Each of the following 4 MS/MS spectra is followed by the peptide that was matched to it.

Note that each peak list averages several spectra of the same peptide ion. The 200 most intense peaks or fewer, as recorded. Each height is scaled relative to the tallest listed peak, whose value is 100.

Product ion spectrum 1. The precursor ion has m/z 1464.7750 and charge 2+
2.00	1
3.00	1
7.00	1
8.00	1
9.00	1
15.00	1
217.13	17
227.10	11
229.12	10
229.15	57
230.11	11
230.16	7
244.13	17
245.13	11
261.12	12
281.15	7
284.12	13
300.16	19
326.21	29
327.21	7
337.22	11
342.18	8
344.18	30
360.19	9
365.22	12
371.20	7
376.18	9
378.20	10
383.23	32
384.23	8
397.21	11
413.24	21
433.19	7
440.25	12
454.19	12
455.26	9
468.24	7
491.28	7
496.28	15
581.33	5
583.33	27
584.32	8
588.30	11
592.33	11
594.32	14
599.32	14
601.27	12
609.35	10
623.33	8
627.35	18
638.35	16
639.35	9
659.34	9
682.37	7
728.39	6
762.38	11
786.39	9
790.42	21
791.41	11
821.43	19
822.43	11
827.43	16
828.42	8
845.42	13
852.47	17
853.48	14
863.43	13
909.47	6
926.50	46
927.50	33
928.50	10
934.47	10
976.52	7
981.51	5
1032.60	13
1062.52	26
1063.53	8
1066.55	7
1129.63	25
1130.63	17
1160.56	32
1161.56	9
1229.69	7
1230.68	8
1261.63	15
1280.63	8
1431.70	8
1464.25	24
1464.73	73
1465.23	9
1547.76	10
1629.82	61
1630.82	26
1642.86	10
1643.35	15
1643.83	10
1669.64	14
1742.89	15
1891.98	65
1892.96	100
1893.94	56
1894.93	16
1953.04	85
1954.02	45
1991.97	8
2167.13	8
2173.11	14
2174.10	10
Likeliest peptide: DIAIWYTLPILPTGLTPEGMNVLSDAK
ID confidence: almost certain
Competing matches: none
Explained peaks: 229.12 (b2); 284.12 (PEG internal); 300.16 (b3); 360.19 (YTL-H2O internal); 371.20 (AIW internal); 378.20 (YTL internal); 413.24 (b4); 599.32 (b5); 728.39 (y7-H2O); 762.38 (b6); 845.42 (b7-H2O); 863.43 (b7); 934.47 (y9); 976.52 (b8); 1160.56 (y11); 1161.56 (y11 M+1); 1261.63 (y12); 1431.70 (y14); 1629.82 (y16); 1630.82 (y16 M+1); 1742.89 (y17); 1953.04 (y19); 1954.02 (y19 M+1); 2167.13 (y21)

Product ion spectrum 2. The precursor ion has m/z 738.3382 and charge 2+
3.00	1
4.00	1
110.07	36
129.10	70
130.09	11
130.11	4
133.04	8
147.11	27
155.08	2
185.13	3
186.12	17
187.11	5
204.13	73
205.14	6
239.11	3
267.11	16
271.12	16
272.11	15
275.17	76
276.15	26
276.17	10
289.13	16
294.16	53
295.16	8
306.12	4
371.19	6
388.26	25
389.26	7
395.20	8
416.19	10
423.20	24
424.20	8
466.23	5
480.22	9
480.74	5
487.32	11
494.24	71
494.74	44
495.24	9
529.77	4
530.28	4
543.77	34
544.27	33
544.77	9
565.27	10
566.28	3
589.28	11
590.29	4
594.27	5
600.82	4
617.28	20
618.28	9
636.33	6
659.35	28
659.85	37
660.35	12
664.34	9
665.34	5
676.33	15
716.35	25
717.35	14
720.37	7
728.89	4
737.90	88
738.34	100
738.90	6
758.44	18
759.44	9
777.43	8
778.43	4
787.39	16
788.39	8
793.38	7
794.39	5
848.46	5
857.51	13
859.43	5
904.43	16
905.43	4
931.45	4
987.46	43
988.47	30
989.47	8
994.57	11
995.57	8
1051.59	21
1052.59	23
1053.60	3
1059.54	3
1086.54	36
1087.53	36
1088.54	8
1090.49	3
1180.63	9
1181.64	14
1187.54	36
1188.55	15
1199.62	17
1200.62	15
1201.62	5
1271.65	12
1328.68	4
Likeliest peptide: C(cam)KPGEPMPEATMK
ID confidence: highly likely
Competing matches: none
Explained peaks: 129.10 (y1-H2O); 130.09 (y1-NH3); 130.11 (y1-H2O M+1); 133.04 (a1); 147.11 (y1); 271.12 (b2-H2O); 272.11 (b2-NH3); 289.13 (b2); 594.27 (y11²⁺); 676.33 (y6); 738.34 (precursor²⁺); 904.43 (y8); 905.43 (y8 M+1); 1090.49 (y10); 1187.54 (y11); 1188.55 (y11 M+1)

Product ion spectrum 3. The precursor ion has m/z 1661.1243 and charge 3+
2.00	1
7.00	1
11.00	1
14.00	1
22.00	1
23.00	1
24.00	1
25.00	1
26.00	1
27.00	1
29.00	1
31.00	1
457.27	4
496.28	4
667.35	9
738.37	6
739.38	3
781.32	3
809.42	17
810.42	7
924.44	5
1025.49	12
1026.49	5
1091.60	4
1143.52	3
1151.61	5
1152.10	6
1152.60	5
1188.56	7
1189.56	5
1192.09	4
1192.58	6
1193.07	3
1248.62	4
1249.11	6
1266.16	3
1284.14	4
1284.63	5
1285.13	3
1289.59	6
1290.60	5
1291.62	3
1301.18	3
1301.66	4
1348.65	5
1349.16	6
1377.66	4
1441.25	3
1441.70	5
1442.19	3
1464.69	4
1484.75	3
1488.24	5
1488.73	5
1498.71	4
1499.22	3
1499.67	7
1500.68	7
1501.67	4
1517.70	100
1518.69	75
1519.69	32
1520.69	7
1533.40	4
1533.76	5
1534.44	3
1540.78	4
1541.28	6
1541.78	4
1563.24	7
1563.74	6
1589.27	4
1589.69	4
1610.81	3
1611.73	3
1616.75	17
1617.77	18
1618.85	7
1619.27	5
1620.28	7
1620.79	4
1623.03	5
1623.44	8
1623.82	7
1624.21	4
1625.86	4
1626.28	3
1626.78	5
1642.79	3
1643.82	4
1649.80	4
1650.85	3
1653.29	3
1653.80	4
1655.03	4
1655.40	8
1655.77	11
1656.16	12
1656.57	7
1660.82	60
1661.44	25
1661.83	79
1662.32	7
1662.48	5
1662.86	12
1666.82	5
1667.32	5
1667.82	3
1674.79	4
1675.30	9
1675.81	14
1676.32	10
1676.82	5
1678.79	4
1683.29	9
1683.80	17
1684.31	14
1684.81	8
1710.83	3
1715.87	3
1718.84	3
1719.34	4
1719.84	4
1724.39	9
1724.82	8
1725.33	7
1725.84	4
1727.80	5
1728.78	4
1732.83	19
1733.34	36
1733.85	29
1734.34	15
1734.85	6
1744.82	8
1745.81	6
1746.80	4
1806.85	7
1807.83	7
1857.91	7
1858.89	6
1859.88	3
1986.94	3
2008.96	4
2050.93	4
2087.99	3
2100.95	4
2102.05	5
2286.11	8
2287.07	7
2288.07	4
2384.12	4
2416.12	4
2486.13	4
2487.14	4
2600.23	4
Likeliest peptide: DGPDNPANGPRPLYNVEKDAYVLAEGQNELQVPMTYTDAAGNTFTK
ID confidence: highly likely
Competing matches: none
Explained peaks: 496.28 (y4); 667.35 (y6); 738.37 (y7); 739.38 (y7 M+1); 781.32 (b8); 809.42 (y8); 810.42 (y8 M+1); 924.44 (y9); 1025.49 (y10); 1026.49 (y10 M+1); 1143.52 (y21²⁺); 1188.56 (b12); 1189.56 (b12 M+1); 1192.09 (b22²⁺); 1192.58 (b22²⁺ M+1); 1193.07 (b22²⁺ M+2); 1248.62 (b23²⁺); 1249.11 (b23²⁺ M+1); 1284.14 (b24²⁺); 1284.63 (b24²⁺ M+1); 1285.13 (b24²⁺ M+2); 1289.59 (y12); 1290.60 (y12 M+1); 1291.62 (y12 M+2); 1301.66 (b13); 1348.65 (b25²⁺); 1349.16 (b25²⁺ M+1); 1441.25 (b27²⁺); 1464.69 (b14); 1499.67 (y14-H2O); 1500.68 (y14-NH3); 1501.67 (y14-NH3 M+1); 1517.70 (y14); 1518.69 (y14 M+1); 1519.69 (y14 M+2); 1520.69 (y14 M+3); 1610.81 (b30-NH3²⁺); 1616.75 (y15); 1617.77 (y15 M+1); 1619.27 (b30²⁺); 1643.82 (y30-H2O²⁺); 1655.40 (precursor-NH3³⁺); 1674.79 (b31-NH3²⁺); 1675.30 (b31-NH3²⁺ M+1); 1675.81 (b31-NH3²⁺ M+2); 1676.32 (b31-NH3²⁺ M+3); 1683.29 (b31²⁺); 1683.80 (b31²⁺ M+1); 1684.31 (b31²⁺ M+2); 1684.81 (b31²⁺ M+3); 1727.80 (y16-NH3); 1728.78 (y16-NH3 M+1); 1732.83 (b32²⁺); 1733.34 (b32²⁺ M+1); 1733.85 (b32²⁺ M+2); 1734.34 (b32²⁺ M+3); 1744.82 (y16); 1745.81 (y16 M+1); 1746.80 (y16 M+2); 1806.85 (b17); 1807.83 (b17 M+1); 1857.91 (y17); 1858.89 (y17 M+1); 1859.88 (y17 M+2); 1986.94 (y18); 2100.95 (y19); 2286.11 (y21); 2486.13 (y23); 2487.14 (y23 M+1)

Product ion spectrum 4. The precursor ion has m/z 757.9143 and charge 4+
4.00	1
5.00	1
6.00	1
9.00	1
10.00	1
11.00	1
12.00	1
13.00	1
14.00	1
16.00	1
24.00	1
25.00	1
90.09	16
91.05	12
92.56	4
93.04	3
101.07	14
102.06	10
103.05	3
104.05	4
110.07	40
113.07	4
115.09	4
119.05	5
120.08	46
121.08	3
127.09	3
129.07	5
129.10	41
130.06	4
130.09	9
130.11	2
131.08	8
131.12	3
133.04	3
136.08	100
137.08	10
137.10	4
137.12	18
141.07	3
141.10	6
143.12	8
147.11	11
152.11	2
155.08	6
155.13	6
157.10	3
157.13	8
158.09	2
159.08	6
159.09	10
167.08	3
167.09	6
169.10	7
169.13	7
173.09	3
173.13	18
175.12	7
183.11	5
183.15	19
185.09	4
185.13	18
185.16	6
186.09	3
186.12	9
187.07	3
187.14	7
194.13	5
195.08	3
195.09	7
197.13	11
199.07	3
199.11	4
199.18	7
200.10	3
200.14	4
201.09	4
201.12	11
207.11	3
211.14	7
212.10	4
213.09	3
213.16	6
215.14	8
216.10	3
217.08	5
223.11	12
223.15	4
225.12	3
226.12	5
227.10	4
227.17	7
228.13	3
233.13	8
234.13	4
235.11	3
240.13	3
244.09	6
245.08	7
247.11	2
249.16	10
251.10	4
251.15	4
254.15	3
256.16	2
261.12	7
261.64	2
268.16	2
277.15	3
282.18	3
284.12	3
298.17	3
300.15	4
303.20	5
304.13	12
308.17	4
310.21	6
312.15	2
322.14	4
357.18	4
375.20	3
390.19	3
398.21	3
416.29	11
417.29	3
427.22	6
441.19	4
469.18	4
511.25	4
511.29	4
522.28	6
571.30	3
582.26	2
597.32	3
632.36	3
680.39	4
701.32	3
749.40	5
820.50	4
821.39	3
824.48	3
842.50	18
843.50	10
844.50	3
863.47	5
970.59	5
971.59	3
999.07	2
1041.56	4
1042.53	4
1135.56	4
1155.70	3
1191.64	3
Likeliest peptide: ASYLQYGHIAGIDEILEGKKPITDLGVK
ID confidence: highly likely
Competing matches: none
Explained peaks: 101.07 (imm Q); 102.06 (imm E); 110.07 (imm H); 129.10 (y1-H2O); 130.09 (y1-NH3); 130.11 (y1-H2O M+1); 131.08 (a2); 136.08 (imm Y); 137.08 (imm Y M+1); 141.07 (b2-H2O); 147.11 (y1); 152.11 (y3²⁺); 159.08 (b2); 300.15 (LEG internal); 303.20 (y3); 304.13 (b3-H2O); 308.17 (y6-NH3²⁺); 322.14 (b3); 357.18 (AGID internal); 416.29 (y4); 417.29 (y4 M+1); 427.22 (PITD internal); 597.32 (PITDLG internal); 632.36 (y6); 824.48 (y8-H2O); 842.50 (y8); 843.50 (y8 M+1); 844.50 (y8 M+2); 970.59 (y9); 971.59 (y9 M+1); 1155.70 (y11)

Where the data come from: The biological material was derived from Escherichia coli. Fragmentation method: HCD.